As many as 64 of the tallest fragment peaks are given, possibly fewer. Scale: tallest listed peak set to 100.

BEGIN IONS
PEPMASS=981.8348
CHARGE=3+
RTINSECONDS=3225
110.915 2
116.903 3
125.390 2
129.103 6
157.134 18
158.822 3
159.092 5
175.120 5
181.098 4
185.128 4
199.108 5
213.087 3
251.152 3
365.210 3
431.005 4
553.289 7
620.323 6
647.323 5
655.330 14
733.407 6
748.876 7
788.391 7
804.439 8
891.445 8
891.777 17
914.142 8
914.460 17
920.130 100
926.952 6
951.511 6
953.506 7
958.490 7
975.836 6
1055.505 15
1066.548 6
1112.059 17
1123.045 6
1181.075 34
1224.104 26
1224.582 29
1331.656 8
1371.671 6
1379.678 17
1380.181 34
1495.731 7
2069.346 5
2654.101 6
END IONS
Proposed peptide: ALPTLSHIQEAQSAWKDDFALNSMLR via the M+1 peak (65%); or ALPTLSHIQ(deam)EAQSAWKDDFALNSMLR (20%)
Species: Homo sapiens
Fragment ions for the leading candidate:
  157.134 a2
  159.092 imm. W
  175.120 y1
  185.128 b2
  620.323 y5
  655.330 y11^2+
  733.407 y6
  804.439 y7
  891.445 y15^2+
  920.130 y24^3+
  926.952 y16^2+
  951.511 y8
  975.836 precursor-17^3+
  1055.505 y18^2+
  1066.548 y9
  1112.059 y19^2+
  1224.104 y21^2+
  1379.678 y24^2+
  1380.181 y24^2+ M+1
  1495.731 y12

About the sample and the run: The sample material stems from Homo sapiens. Protein digestion was performed with trypsin. The fragments were produced by HCD.